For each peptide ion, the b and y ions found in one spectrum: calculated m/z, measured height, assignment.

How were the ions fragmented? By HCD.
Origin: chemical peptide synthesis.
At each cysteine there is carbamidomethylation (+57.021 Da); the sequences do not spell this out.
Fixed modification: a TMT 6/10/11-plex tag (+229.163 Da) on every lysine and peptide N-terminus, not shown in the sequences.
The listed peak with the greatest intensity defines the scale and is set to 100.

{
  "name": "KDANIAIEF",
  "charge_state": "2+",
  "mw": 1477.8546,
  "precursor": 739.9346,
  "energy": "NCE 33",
  "mz_values": [166.086,295.129,444.271,500.813,536.332,592.874,657.395,702.455,887.535,1000.619,1071.656,1184.740],
  "intensity_values": [1,2,14,28,100,53,49,2,3,4,8,3],
  "ann": ["y1","y2","b4^2+","b5^2+","b6^2+","b7^2+","b8^2+","b2","b4","b5","b6","b7"]
}

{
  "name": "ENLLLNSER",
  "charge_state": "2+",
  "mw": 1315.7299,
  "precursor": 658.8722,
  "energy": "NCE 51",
  "mz_values": [175.119,304.162,359.213,391.194,473.256,505.237,586.340,618.321,699.424,731.405,812.508],
  "intensity_values": [52,5,42,5,100,4,53,3,16,2,2],
  "ann": ["y1","y2","b1","y3","b2","y4","b3","y5","b4","y6","b5"]
}

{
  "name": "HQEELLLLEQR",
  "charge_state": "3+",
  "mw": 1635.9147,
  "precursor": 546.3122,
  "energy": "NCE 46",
  "mz_values": [175.119,184.118,248.147,303.178,312.669,367.229,377.190,432.220,433.732,495.288,545.304,624.330,658.388,753.373,771.472,866.457,884.556,979.541],
  "intensity_values": [29,11,30,47,36,100,30,17,3,39,34,43,40,58,18,14,6,4],
  "ann": ["y1","b1^2+","b2^2+","y2","b3^2+","b1","b4^2+","y3","b5^2+","b2","y4","b3","y5","b4","y6","b5","y7","b6"]
}

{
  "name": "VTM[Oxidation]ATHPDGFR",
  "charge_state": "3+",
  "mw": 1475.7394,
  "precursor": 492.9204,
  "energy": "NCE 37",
  "mz_values": [175.119,296.148,329.239,364.677,379.209,415.201,430.286,443.736,450.720,492.263,494.236,549.776,574.761,577.322,591.289,648.359,728.347,749.406,829.395,886.465,900.432],
  "intensity_values": [14,14,8,9,53,1,10,2,1,1,16,1,1,11,100,14,10,13,3,1,2],
  "ann": ["y1","y5^2+","b1","y6^2+","y3","y7^2+","b2","b6^2+","y8^2+","b7^2+","y4","b8^2+","y10^2+","b3","y5","b4","y6","b5","y7","b6","y8"]
}

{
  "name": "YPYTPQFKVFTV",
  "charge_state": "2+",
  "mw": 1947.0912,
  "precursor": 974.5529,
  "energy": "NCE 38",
  "mz_values": [219.134,393.234,490.286,597.858,653.350,742.421,754.397,778.440,791.955,822.529,865.490,916.013,969.597,979.509,1097.656,1126.577,1194.708,1295.756,1458.819,1555.872],
  "intensity_values": [1,100,7,2,14,21,19,4,12,9,6,2,9,4,2,2,26,5,1,12],
  "ann": ["y2","b1","b2","y8^2+","b3","b8^2+","b4","y11^2+","b9^2+","y5","b10^2+","b11^2+","y6","b6","y7","b7","y8","y9","y10","y11"]
}

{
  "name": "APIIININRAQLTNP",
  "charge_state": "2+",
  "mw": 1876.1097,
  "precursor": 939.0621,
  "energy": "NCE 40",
  "mz_values": [116.071,230.114,301.207,398.260,511.344,617.895,624.428,717.443,737.512,799.442,851.555,881.530,913.485,964.639,1026.569,1078.682,1140.612,1253.696,1366.780,1433.879,1479.864,1576.917],
  "intensity_values": [7,4,100,16,32,4,36,7,16,3,17,5,5,6,7,3,11,13,8,3,10,28],
  "ann": ["y1","y2","b1","b2","b3","b9^2+","b4","b11^2+","b5","y7","b6","b14^2+","y8","b7","y9","b8","y10","y11","y12","b11","y13","y14"]
}

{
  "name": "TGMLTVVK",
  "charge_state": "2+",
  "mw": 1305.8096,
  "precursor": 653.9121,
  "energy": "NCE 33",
  "mz_values": [331.218,376.276,388.239,475.344,519.280,574.413,632.364,675.460,733.412,788.544,832.480,919.585,931.548,976.606],
  "intensity_values": [54,100,23,75,71,46,56,78,72,47,67,16,55,46],
  "ann": ["b1","y1","b2","y2","b3","y3","b4","y4","b5","y5","b6","y6","b7","y7"]
}

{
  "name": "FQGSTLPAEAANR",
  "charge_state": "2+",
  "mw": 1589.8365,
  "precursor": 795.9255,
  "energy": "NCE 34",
  "mz_values": [175.119,377.239,431.236,505.297,649.351,728.369,750.398,863.482,1086.554,1160.615,1214.612],
  "intensity_values": [33,67,67,50,17,67,50,100,33,33,33],
  "ann": ["y1","b1","y4","b2","b4","y7","b5","b6","y11","b9","y12"]
}

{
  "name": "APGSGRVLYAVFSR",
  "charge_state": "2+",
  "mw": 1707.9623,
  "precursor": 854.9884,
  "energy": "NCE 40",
  "mz_values": [175.119,262.151,301.207,398.260,409.219,455.282,508.288,542.314,565.830,579.325,584.335,599.335,601.348,650.882,704.888,724.417,742.388,755.436,854.505,855.472,954.541,1408.770,1534.858],
  "intensity_values": [70,13,100,4,9,5,6,5,11,10,5,5,24,16,18,7,14,8,18,92,12,4,7],
  "ann": ["y1","y2","b1","b2","y3","b3","y4","b4","b9^2+","y5","y10^2+","b5","b10^2+","b11^2+","y13^2+","b12^2+","y6","b6","b7","y7","y8","y13","b13"]
}